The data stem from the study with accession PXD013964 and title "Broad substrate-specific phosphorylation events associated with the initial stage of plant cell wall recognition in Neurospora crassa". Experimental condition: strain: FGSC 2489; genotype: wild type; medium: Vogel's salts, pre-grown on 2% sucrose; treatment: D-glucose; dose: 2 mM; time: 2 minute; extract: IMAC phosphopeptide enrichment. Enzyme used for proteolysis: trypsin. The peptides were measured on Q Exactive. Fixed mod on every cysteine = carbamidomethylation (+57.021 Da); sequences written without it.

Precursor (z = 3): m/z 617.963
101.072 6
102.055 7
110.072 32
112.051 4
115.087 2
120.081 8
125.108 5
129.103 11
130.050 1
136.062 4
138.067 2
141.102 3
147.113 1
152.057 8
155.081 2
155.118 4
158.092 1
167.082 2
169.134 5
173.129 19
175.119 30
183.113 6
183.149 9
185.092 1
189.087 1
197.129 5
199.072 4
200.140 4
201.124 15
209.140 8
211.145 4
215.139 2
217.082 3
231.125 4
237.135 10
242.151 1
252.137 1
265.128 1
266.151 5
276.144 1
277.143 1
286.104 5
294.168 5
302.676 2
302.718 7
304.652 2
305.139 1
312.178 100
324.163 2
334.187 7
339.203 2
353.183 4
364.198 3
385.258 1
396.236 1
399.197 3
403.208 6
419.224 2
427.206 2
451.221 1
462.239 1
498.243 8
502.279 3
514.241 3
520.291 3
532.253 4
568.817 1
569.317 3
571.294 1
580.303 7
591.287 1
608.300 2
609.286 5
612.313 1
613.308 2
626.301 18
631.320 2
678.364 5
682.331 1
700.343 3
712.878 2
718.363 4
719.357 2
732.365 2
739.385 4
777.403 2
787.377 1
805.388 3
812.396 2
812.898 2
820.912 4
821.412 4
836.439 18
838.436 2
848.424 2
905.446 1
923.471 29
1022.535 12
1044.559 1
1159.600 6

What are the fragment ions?
* 101.072 = Q immonium
* 102.055 = E immonium
* 110.072 = H immonium
* 158.092 = y1-NH3
* 167.082 = int(SP-H2O)
* 169.134 = int(PV-CO)
* 173.129 = a2
* 175.119 = y1
* 183.113 = b2-H2O
* 183.149 = int(PI-CO)
* 185.092 = int(SP)
* 189.087 = int(SE-CO)
* 197.129 = int(PV)
* 199.072 = int(SE-H2O)
* 201.124 = b2
* 209.140 = int(VH-CO)
* 211.145 = int(PI)
* 217.082 = int(SE)
* 237.135 = int(VH)
* 242.151 = int(IQ)
* 294.168 = y2-H2O
* 304.652 = y5-H2O(2+)
* 305.139 = y5-NH3(2+)
* 312.178 = y2
* 334.187 = int(PVH)
* 339.203 = int(PIQ)
* 427.206 = y3
* 462.239 = y8(2+)
* 498.243 = y4
* 520.291 = int(PVHVS)
* 571.294 = y10-H2O(2+)
* 580.303 = y10(2+)
* 626.301 = y5
* 678.364 = y12(2+)
* 712.878 = y13-H3PO4(2+)
* 732.365 = b7-H3PO4
* 739.385 = y6
* 777.403 = y14-H3PO4(2+)
* 820.912 = y15-H3PO4(2+)
* 821.412 = y15-H3PO4(2+) iso1
* 836.439 = y7
* 923.471 = y8
* 1022.535 = y9
* 1159.600 = y10

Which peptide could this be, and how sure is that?
LSES[+79.9663]PVHVSPIQADHR 99%

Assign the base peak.
The signal at m/z 312.178 is annotated y2: the last 2 residues (HR), charge 1+.

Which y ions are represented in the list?
y1, y2, y3, y4, y5, y6, y7, y8, y9, y10 and y12.

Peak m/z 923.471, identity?
For m/z 923.471, the assignment is y8: the last 8 residues (SPIQADHR), charge 1+.

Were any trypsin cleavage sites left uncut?
No missed cleavages.